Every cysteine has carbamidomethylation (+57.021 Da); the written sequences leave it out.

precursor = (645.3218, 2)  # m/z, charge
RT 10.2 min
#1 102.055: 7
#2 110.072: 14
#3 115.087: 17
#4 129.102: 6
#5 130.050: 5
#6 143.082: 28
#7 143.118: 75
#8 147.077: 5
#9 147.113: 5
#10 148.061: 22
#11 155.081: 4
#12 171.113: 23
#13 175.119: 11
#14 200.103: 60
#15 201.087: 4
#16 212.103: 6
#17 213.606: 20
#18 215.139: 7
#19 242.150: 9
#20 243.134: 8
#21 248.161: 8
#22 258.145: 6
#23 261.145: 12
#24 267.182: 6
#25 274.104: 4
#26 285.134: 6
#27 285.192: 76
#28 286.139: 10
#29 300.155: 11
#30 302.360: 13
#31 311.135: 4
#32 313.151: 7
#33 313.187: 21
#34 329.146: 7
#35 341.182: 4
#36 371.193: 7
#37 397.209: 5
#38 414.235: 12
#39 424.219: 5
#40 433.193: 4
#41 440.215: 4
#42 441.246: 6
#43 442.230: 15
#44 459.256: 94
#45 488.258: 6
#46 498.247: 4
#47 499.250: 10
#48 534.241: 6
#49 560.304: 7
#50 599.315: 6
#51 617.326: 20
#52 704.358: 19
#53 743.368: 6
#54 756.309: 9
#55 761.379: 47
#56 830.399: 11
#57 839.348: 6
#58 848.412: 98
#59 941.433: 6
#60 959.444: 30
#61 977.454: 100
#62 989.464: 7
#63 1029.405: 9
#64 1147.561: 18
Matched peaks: y1 +K = 147.113, y2 +T = 248.161, y4 +PN = 459.256, y5 +T = 560.304, y6 +G = 617.326, y7 +S = 704.358, y8 +G = 761.379, y9 +S = 848.412, y10 +Q(deam) = 977.454, y12 +GI = 1147.561, b2 +AA = 143.082, b3 +G = 200.103, b4 +I = 313.187, b5 +Q(deam) = 442.230, y1-18 = 129.102, y4-18 = 441.246, y6-18 = 599.315, y8-18 = 743.368, y9-18 = 830.399, y10-18 = 959.444, b5-18 = 424.219, a2 = 115.087, a4 = 285.192, a5 = 414.235, int. GI-28 = 143.118, int. GI = 171.113, int. PN = 212.103, int. IQ(deam)-28 = 215.139, int. AGI = 242.150, int. IQ(deam) = 243.134, int. Q(deam)SG = 274.104, int. GIQ(deam) = 300.155, int. TPN = 313.151, int. AGIQ(deam) = 371.193
Sequence: AAGIQ(deam)SGSGTPNTK, confident
Precursor mass error: +2.4 ppm; Intensity explained: 79%; Bond coverage: 11 of 13; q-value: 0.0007; Measured neutral mass: 1288.629 Da; Order not fixed by the main ion series: P11-N12

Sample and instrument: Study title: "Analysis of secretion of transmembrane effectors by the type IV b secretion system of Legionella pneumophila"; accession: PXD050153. The sample comes from Legionella pneumophila. The protease here was trypsin. Instrument and fragmentation method: Q Exactive, HCD.